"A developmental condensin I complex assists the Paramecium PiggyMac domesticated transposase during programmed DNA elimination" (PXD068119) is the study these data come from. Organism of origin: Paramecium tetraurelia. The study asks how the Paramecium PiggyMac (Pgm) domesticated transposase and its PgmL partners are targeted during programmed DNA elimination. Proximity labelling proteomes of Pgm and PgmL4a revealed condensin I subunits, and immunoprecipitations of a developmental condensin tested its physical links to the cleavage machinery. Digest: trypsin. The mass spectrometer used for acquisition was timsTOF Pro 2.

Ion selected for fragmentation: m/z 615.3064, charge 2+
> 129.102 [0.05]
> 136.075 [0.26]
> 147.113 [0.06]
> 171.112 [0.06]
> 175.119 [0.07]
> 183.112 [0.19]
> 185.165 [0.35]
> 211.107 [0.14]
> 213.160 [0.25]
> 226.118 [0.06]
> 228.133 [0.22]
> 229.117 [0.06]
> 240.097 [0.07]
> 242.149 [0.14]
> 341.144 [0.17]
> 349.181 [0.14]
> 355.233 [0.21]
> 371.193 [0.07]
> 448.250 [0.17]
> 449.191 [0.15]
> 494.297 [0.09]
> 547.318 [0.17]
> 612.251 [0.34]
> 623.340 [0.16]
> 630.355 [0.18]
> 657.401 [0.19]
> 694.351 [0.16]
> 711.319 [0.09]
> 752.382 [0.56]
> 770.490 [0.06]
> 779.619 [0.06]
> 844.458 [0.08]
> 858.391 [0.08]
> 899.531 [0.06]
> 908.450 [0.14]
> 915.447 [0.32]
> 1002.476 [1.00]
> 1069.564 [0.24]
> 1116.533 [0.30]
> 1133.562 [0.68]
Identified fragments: y1 at 147.113; y4 at 494.297; y5 at 623.340; y6 at 752.382; y7 at 915.447; y8 at 1002.476; b2 at 228.133; y1-H2O at 129.102; b2-NH3 at 211.107; Imm-Y at 136.075
Best match: LNSYEESFLK
Reliability: 99%
Mods: none
Elemental formula: C56H84N12O19
Mass error: +0.6 ppm
Explained intensity: 36%
Backbone bonds with an ion: 6 of 9